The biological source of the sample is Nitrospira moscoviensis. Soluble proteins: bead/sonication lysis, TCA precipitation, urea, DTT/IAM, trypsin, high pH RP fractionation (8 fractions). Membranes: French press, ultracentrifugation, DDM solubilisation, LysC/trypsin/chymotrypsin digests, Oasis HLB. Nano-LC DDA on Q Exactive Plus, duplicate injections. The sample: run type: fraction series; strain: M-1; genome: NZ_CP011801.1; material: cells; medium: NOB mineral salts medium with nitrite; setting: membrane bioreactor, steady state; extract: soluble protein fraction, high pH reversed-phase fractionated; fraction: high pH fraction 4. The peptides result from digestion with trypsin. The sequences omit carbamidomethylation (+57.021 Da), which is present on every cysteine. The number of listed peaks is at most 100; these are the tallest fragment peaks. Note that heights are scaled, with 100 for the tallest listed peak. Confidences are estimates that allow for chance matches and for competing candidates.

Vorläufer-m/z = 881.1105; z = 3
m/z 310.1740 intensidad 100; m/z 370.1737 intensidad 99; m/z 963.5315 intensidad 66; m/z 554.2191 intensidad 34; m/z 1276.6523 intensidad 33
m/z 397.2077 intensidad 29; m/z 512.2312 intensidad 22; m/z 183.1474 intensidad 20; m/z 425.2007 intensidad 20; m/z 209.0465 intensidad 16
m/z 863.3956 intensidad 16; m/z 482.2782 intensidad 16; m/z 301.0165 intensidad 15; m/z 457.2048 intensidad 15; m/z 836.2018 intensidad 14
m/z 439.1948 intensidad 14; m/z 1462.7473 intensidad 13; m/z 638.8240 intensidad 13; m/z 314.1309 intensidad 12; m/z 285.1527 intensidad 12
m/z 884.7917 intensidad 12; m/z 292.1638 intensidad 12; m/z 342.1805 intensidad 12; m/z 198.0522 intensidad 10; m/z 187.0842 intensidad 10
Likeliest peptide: GPIEEALMGAPIADPTDPVEVGHVAR (60%)
Precursor neutral mass: 2640.310 Da
Explained peaks: y9 (963.5315), y12 (1276.6523), b4 (397.2077), y4 (482.2782), b15 (1462.7473), y12++ (638.8240), int(DPT) (314.1309)